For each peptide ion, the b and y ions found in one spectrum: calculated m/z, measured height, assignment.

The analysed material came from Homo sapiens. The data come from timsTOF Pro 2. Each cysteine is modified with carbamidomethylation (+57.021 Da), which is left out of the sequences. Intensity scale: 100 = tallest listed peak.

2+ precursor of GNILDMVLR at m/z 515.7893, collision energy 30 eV
285.156 [18%] b3,
387.271 [27%] y3,
518.312 [79%] y4,
633.339 [94%] y5,
746.423 [100%] y6,
859.507 [23%] y7

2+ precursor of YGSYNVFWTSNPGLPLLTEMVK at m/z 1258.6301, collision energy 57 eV
471.187 [76%] b4,
585.230 [35%] b5,
607.312 [65%] y5,
684.299 [87%] b6,
720.396 [7%] y6,
831.367 [79%] b7,
930.533 [42%] y8,
1017.446 [43%] b8,
1118.494 [54%] b9,
1197.691 [100%] y11,
1319.569 [72%] b11,
1499.814 [47%] y14

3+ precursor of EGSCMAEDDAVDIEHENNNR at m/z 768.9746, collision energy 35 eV
513.242 [95%] y8 2+,
655.808 [100%] y11 2+,
770.835 [98%] y13 2+,
783.349 [63%] y6,
835.356 [61%] y14 2+,
870.875 [98%] y15 2+,
912.392 [47%] y7,
936.395 [68%] y16 2+,
1059.926 [92%] y18 2+,
1066.345 [36%] b10,
1088.437 [51%] y19 2+,
1239.571 [52%] y10,
1280.441 [59%] b12

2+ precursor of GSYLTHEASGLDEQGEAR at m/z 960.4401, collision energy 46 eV
375.199 [100%] y3,
421.208 [34%] b4,
659.315 [75%] b6,
689.321 [97%] y6,
788.357 [71%] b7,
974.454 [17%] y9,
1003.448 [68%] b10,
1132.523 [48%] y11,
1231.559 [88%] b12,
1261.566 [72%] y12,
1360.602 [26%] b13

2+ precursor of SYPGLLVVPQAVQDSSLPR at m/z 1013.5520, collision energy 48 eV
405.177 [40%] b4,
518.261 [52%] b5,
631.345 [72%] b6,
674.347 [47%] y6,
730.413 [100%] b7,
802.405 [49%] y7,
829.482 [34%] b8,
1197.622 [38%] y11,
1296.691 [36%] y12,
1508.843 [11%] y14